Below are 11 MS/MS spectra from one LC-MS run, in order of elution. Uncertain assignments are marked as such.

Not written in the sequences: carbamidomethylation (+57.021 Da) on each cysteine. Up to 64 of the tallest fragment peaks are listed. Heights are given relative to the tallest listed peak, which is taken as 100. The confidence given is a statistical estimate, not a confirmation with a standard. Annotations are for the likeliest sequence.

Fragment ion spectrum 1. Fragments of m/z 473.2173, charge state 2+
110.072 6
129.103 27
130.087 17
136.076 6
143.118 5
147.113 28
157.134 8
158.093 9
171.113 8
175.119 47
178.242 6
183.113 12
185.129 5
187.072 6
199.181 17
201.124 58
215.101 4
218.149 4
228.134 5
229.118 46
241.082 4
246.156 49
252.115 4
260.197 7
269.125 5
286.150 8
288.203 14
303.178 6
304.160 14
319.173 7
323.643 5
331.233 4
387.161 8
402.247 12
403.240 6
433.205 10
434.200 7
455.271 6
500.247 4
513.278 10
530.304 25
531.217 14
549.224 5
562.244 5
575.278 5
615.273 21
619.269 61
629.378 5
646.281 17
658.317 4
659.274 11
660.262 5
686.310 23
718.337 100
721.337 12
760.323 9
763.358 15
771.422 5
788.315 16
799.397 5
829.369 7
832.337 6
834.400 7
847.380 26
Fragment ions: 175.119 is y1; 319.173 is y3; 434.200 is y4; 549.224 is y5; 646.281 is y6; 323.643 is y6^2+; 832.337 is y8; 171.113 is b2; 158.093 is y1-NH3; 531.217 is y5-H2O; 143.118 is a2
Best match: LGEPDDSGR, probability 90%
Residues the ladder does not order: S7-G8
Probable second peptide in the scan: VEVGEEER [z=2] - 229.118 is b2; 304.160 is y2; 433.205 is y3; 562.244 is y4; 619.269 is y5; 718.337 is y6; 847.380 is y7

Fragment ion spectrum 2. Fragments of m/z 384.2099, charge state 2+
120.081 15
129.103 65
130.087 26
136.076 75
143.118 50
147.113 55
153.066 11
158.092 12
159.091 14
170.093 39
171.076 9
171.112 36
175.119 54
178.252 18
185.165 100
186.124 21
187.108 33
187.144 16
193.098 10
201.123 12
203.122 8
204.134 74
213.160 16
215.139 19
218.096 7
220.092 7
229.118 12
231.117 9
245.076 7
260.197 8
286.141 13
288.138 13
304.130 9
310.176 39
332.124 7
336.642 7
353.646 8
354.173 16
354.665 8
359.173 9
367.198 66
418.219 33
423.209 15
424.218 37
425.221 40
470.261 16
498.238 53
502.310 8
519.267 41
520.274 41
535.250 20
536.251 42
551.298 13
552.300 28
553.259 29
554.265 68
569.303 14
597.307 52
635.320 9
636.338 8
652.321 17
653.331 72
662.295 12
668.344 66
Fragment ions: 147.113 is y1; 310.176 is y2; 367.198 is y3; 498.238 is y4; 597.307 is y5; 668.344 is y6; 171.112 is b2; 129.103 is y1-H2O; 130.087 is y1-NH3; 143.118 is a2; 288.138 is int VMG; 359.173 is int AVMG; 136.076 is Y immonium
Best match: VAVMGYK, probability 99%
Residues the ladder does not order: none

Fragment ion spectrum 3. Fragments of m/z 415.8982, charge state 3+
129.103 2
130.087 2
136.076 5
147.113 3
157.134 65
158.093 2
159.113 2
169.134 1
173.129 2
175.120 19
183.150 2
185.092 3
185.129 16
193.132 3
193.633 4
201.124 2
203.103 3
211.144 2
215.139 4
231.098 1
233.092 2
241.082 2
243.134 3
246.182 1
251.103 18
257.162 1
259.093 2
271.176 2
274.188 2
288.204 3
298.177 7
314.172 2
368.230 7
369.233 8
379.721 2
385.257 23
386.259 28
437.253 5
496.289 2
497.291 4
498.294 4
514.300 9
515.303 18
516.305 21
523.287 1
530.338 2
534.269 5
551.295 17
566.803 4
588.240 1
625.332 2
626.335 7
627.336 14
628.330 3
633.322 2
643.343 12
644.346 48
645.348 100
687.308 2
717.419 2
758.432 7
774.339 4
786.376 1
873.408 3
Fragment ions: 147.113 is y1; 523.287 is y9^2+; 566.803 is y10^2+; 201.124 is b2; 129.103 is y1-H2O; 130.087 is y1-NH3; 173.129 is a2
Best match: LSVSDRNDVIK, probability 45%; else LSVSDRNDVLK, probability 45%

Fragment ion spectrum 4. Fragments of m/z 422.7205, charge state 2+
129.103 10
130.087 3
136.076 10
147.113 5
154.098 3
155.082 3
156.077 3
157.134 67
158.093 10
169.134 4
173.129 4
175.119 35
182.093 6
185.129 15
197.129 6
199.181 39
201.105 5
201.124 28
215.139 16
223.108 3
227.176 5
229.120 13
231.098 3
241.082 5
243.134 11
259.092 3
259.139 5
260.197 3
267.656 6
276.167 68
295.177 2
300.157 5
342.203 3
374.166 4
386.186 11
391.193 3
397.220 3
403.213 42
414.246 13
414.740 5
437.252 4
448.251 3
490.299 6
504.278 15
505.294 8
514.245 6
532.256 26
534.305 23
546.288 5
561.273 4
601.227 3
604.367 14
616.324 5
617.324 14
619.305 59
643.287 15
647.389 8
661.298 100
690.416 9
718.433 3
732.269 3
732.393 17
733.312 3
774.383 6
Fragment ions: 175.119 is y1; 414.246 is y4; 616.324 is y6; 229.120 is b2; 300.157 is b3; 158.093 is y1-NH3; 397.220 is y4-NH3; 201.124 is a2
Best match: DLAMPAAR, probability 90%
Residues the ladder does not order: D1-L2, P5-A7
Probable second peptide in the scan: IIDIDTR [z=2] - 227.176 is b2; 276.167 is y2; 342.203 is b3; 391.193 is y3; 504.278 is y4; 619.305 is y5; 732.393 is y6

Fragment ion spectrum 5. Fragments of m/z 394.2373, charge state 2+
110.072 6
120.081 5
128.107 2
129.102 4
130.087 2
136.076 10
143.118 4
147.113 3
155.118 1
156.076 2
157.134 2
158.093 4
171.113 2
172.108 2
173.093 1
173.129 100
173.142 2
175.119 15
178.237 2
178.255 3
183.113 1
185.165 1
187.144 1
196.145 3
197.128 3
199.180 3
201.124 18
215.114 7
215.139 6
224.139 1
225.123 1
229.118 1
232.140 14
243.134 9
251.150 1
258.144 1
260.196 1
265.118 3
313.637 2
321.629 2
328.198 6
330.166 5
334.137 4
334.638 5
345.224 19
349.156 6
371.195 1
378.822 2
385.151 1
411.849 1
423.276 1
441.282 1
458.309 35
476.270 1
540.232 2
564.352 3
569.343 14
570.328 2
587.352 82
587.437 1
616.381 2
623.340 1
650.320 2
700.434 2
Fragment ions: 175.119 is y1; 232.140 is y2; 345.224 is y3; 458.309 is y4; 587.352 is y5; 700.434 is y6; 201.124 is b2; 330.166 is b3; 158.093 is y1-NH3; 215.114 is y2-NH3; 328.198 is y3-NH3; 441.282 is y4-NH3; 569.343 is y5-H2O; 570.328 is y5-NH3; 183.113 is b2-H2O; 173.129 is a2; 143.118 is int IG-CO; 171.113 is int IG; 215.139 is int LE-CO; 225.123 is int LE-H2O; 243.134 is int LE
Best match: SLELIGR, probability 99%
Residues the ladder does not order: none

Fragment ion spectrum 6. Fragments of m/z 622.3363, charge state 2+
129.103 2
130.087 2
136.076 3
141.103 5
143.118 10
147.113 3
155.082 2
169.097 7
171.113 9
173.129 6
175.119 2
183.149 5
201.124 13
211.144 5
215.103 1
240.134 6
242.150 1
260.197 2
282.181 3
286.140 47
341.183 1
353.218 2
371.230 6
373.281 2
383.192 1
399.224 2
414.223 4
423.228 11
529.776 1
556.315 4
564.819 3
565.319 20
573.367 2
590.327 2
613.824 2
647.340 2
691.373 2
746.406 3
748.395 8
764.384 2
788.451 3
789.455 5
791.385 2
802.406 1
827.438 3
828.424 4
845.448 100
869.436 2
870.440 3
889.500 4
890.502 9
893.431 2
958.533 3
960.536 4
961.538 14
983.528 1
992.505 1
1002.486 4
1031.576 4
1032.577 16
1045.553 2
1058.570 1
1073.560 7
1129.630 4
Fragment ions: 175.119 is y1; 590.327 is y5; 691.373 is y6; 748.395 is y7; 845.448 is y8; 423.228 is y8^2+; 958.533 is y9; 1073.560 is y10; 171.113 is b2; 286.140 is b3; 399.224 is b4; 827.438 is y8-H2O; 414.223 is y8-H2O^2+; 143.118 is a2; 371.230 is a4; 613.824 is prec-NH3^2+; 155.082 is int PG; 215.103 is int VD; 242.150 is int QL; 383.192 is int DIPG
Best match: AVDIPGTSSQLR, probability 98%
Residues the ladder does not order: A1-V2, S8-L11
Probable second peptide in the scan: LPAATSQAELLK [z=2] - 147.113 is y1; 211.144 is b2; 260.197 is y2; 282.181 is b3; 353.218 is b4; 373.281 is y3; 788.451 is y7; 869.436 is b9; 889.500 is y8; 960.536 is y9; 1031.576 is y10

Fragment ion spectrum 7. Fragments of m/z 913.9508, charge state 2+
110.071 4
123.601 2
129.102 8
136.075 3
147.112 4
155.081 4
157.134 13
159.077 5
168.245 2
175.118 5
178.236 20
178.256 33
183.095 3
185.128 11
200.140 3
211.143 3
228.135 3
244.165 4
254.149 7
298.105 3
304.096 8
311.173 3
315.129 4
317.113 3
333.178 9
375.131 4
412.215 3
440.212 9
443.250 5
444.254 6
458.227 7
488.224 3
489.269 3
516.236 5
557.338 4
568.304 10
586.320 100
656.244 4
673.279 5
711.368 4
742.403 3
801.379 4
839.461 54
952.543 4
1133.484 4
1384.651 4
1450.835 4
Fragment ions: 147.112 is y1; 333.178 is y3; 489.269 is y5; 586.320 is y6; 742.403 is y8; 839.461 is y9; 952.543 is y10; 185.128 is b2; 488.224 is b5; 129.102 is y1-H2O; 568.304 is y6-H2O; 157.134 is a2; 155.081 is int PG; 159.077 is int AS; 200.140 is int NI-CO; 211.143 is int IP; 228.135 is int NI; 254.149 is int PGV; 304.096 is int MGD; 311.173 is int GVPG; 375.131 is int MGDA; 440.212 is int DNIP
Best match: ALMGDASDNIPGVPGVGEK, probability 99%
Residues the ladder does not order: A1-L2, M3-D5, A6-N9, G12-V13, G15-V16, G17-E18

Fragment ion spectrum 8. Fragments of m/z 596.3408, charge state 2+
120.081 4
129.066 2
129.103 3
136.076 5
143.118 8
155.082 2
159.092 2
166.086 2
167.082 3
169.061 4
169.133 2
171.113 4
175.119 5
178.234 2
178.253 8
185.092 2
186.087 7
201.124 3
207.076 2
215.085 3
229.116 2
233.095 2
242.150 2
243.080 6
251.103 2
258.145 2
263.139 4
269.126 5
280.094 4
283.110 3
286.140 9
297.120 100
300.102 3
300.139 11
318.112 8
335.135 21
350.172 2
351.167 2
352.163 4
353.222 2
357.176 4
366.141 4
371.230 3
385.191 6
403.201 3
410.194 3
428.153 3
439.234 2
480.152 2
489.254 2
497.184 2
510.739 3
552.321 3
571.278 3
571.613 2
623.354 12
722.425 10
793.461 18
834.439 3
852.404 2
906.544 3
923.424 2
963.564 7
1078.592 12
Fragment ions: 175.119 is y1; 439.234 is y3; 552.321 is y4; 623.354 is y5; 722.425 is y6; 793.461 is y7; 906.544 is y8; 963.564 is y9; 1078.592 is y10; 229.116 is b2; 286.140 is b3; 201.124 is a2; 258.145 is a3; 242.150 is int GLA; 357.176 is int DGLA; 136.076 is Y immonium
Best match: IDGLAVALTYR, probability 99%
Residues the ladder does not order: T9-Y10

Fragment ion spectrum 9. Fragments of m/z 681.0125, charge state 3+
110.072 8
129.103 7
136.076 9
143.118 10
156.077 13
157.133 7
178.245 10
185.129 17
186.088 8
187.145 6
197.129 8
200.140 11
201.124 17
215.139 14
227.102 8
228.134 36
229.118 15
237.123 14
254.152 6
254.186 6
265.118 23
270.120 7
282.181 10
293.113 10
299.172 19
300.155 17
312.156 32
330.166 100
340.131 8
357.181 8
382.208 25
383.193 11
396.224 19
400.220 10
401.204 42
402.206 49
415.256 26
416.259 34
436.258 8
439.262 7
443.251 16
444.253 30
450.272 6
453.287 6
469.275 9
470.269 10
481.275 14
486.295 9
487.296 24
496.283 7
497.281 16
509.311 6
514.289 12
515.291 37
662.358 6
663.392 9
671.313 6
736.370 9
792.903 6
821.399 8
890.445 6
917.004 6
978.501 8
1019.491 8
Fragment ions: 978.501 is y9; 736.370 is y14^2+; 792.903 is y15^2+; 227.102 is b2; 671.313 is y13-NH3^2+; 340.131 is b3-H2O; 110.072 is H immonium
Best match: EPMVIIDGAHNFDGAVSLR, probability 60%

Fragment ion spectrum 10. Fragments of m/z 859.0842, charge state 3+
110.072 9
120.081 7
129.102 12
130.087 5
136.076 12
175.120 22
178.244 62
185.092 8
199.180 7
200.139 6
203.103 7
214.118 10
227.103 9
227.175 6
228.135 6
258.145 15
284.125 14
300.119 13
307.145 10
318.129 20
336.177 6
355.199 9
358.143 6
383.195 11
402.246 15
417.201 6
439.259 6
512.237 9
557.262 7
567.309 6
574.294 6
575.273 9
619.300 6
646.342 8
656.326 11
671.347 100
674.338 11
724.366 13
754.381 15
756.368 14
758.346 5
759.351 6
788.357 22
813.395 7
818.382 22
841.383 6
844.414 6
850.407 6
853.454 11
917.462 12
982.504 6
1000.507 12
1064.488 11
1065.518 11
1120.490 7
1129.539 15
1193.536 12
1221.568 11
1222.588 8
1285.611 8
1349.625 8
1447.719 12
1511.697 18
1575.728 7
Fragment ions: 175.120 is y1; 402.246 is y3; 574.294 is y5; 671.347 is y6; 336.177 is y6^2+; 818.382 is y7; 917.462 is y8; 1064.488 is y9; 1193.536 is y10; 1349.625 is y12; 1575.728 is y14; 788.357 is y14^2+; 1129.539 is y21^2+; 203.103 is b2; 318.129 is b3; 417.201 is b4; 575.273 is b6; 674.338 is b7; 754.381 is y7-CH4SO; 853.454 is y8-CH4SO; 756.368 is y14-CH4SO^2+; 185.092 is b2-H2O; 300.119 is b3-H2O; 557.262 is b6-H2O; 656.326 is b7-H2O; 982.504 is b10-H2O; 646.342 is a7; 200.139 is int NL-CO; 214.118 is int VN; 227.103 is int PE; 228.135 is int NL; 258.145 is int VTG; 284.125 is int PEG; 383.195 is int PEGV; 512.237 is int PEGVE
Best match: TTDVTGVVNLPEGVEM(ox)VM(ox)PGDNIR, probability 99%
Residues the ladder does not order: T5-G6, V8-L10, P11-E12, G13-V14, G20-D21, N22-I23

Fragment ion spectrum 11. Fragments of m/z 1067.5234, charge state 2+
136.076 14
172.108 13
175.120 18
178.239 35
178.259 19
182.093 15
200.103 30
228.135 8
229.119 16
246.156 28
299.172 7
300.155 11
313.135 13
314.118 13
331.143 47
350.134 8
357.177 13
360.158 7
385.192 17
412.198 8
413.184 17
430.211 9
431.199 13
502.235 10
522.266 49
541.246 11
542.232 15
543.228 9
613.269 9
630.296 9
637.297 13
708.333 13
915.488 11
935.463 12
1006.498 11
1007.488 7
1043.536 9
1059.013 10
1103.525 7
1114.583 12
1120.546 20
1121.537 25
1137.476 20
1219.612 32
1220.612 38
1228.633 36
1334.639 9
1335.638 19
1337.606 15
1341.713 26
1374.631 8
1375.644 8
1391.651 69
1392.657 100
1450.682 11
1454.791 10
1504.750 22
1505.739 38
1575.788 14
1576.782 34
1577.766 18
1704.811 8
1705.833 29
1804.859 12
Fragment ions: 175.120 is y1; 246.156 is y2; 522.266 is y4; 637.297 is y5; 708.333 is y6; 935.463 is y8; 1006.498 is y9; 1120.546 is y10; 1219.612 is y11; 1334.639 is y12; 1391.651 is y13; 1504.750 is y14; 1575.788 is y15; 1704.811 is y16; 200.103 is b2; 331.143 is b3; 430.211 is b4; 630.296 is b6; 1103.525 is y10-NH3; 1374.631 is y13-NH3; 182.093 is b2-H2O; 313.135 is b3-H2O; 314.118 is b3-NH3; 412.198 is b4-H2O; 413.184 is b4-NH3; 541.246 is b5-H2O; 542.232 is b5-NH3; 613.269 is b6-NH3; 172.108 is a2; 1059.013 is prec-NH3^2+; 228.135 is int NI; 229.119 is int VE; 299.172 is int ANI; 300.155 is int VEA; 357.177 is int AIGD; 360.158 is int MVE; 431.199 is int AMVE; 1220.612 is y11 13C; 1375.644 is y13-NH3 13C; 1392.657 is y13 13C
Best match: QAMVEAIGDVNANIADFEAR, probability 90%
Residues the ladder does not order: Q1-A2, N13-I14, F17-E18

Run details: The material is from Moorella thermoacetica ATCC 39073. Conditions of this sample: strain: ATCC 39073. Digestion enzyme: trypsin. MS2 spectra: HCD, acquired on Orbitrap Fusion Lumos.